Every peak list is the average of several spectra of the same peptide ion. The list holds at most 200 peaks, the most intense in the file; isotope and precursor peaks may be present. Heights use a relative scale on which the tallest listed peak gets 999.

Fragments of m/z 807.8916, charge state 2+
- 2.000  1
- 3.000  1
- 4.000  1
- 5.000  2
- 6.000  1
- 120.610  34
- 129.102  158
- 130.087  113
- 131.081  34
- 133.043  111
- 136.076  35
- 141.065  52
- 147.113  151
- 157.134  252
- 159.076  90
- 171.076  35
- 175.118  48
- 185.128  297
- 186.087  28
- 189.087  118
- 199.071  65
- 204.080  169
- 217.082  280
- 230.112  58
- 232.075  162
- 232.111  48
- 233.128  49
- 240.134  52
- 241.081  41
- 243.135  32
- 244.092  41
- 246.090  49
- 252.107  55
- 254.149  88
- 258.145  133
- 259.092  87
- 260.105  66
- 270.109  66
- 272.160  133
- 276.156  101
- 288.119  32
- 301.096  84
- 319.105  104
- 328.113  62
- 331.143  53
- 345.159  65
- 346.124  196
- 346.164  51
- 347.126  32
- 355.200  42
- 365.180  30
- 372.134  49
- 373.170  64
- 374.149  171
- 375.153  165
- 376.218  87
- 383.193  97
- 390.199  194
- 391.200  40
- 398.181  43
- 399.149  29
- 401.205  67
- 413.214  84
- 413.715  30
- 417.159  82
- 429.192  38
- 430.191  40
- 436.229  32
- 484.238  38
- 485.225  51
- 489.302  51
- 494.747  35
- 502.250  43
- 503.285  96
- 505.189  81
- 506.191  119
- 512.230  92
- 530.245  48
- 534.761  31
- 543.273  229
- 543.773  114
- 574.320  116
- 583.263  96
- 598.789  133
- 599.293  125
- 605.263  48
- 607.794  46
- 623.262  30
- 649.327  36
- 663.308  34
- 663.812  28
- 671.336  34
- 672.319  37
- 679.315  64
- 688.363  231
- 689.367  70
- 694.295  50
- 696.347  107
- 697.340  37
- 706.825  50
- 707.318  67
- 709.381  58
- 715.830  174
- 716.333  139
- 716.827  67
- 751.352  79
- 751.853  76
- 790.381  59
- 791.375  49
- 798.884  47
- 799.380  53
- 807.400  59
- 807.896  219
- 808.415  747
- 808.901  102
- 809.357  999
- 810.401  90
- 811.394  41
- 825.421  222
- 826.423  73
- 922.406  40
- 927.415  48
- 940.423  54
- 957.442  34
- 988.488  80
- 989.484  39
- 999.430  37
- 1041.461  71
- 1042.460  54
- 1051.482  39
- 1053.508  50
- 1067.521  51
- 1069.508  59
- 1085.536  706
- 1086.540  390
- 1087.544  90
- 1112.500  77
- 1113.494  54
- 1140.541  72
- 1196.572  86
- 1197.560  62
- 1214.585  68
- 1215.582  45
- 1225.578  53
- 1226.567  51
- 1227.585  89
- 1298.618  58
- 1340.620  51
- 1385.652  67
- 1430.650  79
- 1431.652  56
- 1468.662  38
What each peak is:
mz,ion
129.10,y1-H2O
130.09,y1-NH3
131.08,int. AS-CO
136.08,immonium Y
141.07,int. AS-H2O
147.11,y1
157.13,a2
159.08,int. AS
185.13,b2
186.09,int. NA
189.09,int. SE-CO
199.07,int. SE-H2O
217.08,int. SE
241.08,int. EE-H2O
244.09,int. NE
252.11,int. HN
254.15,b3-H2O
258.15,y2-H2O
259.09,int. EE
270.11,int. ASE-H2O
272.16,b3
276.16,y2
288.12,int. ASE
328.11,int. SEE-H2O
346.12,int. SEE
347.13,int. SEE isotope
373.17,y3-NH3
383.19,b4-H2O
390.20,y3
391.20,y3 isotope
398.18,int. PYH
401.21,b4
413.21,y7++
413.72,y7++ isotope
417.16,int. ASEE
436.23,int. HNAL
494.75,y8++
502.25,a5
503.29,y4
512.23,b5-H2O
530.25,b5
534.76,y9-NH3++
543.27,y9++
543.77,y9++ isotope
574.32,y5
583.26,int. PYHNA
598.79,y10-H2O++
599.29,y10-H2O++ isotope
607.79,y10++
663.31,y11-H2O++
663.81,y11-H2O++ isotope
671.34,y6-NH3
672.32,y11++
688.36,y6
689.37,y6 isotope
696.35,int. PYHNAL
697.34,int. PYHNAL isotope
706.83,y12-H2O++
707.32,y12-NH3++
715.83,y12++
716.33,y12++ isotope
716.83,y12++ 2nd isotope
751.35,y13++
751.85,y13++ isotope
798.88,precursor-H2O++
799.38,precursor-NH3++
807.90,precursor++
825.42,y7
826.42,y7 isotope
927.42,b8
988.49,y8
989.48,y8 isotope
1041.46,b9
1042.46,b9 isotope
1067.52,y9-H2O
1085.54,y9
1086.54,y9 isotope
1087.54,y9 2nd isotope
1112.50,b10
1113.49,b10 isotope
1196.57,y10-H2O
1197.56,y10-NH3
1214.59,y10
1215.58,y10 isotope
1225.58,b11
1226.57,b11 isotope
1430.65,y12
1431.65,y12 isotope
1468.66,b13
Top hit: LASEEPYHNALNEK 0.99
Chemical formula: C70H107N19O25; Cleavages seen: 13 of 13; Protein match: Universal stress protein E (uspE, P0AAC0); Location: 162-175; Protein's organism: Escherichia coli; Stretches of unproven order: none

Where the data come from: Derived from Escherichia coli. Fragmentation was done with HCD.